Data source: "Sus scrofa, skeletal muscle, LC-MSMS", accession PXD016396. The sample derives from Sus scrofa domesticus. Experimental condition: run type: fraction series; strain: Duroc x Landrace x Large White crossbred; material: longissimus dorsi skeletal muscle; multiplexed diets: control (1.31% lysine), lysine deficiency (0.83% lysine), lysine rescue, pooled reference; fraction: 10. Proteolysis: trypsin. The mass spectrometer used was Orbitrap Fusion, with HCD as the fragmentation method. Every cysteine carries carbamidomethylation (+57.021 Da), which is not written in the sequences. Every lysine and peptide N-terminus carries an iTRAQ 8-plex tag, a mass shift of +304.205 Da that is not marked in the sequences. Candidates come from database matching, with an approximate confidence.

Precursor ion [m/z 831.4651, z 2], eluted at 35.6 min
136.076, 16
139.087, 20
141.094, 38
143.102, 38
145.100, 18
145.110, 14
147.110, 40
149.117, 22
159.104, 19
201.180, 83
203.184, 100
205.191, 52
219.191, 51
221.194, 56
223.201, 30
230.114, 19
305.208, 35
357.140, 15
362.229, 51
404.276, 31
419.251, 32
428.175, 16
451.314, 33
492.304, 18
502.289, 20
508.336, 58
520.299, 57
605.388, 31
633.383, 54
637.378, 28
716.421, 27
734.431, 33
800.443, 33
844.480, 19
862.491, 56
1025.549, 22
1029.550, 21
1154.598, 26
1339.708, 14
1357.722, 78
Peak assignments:
451.314 y1
508.336 y2
637.378 y3
800.443 y4
1029.550 y6
362.229 b1
419.251 b2
520.299 b3
633.383 b4
734.431 b5
862.491 b6
1025.549 b7
1154.598 b8
502.289 b3-H2O
716.421 b5-H2O
844.480 b6-H2O
492.304 a3
605.388 a4
230.114 TQ internal
136.076 Imm-Y
Assignment: GGTLTQYEGK
How sure: secure
Modified residues: only the fixed ones; Molecular formula: C59[13C]14H120N18[15N]2O23; Calculated mass: 1660.9246 Da; Error: -5.4 ppm; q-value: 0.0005; Residues the ladder does not order: none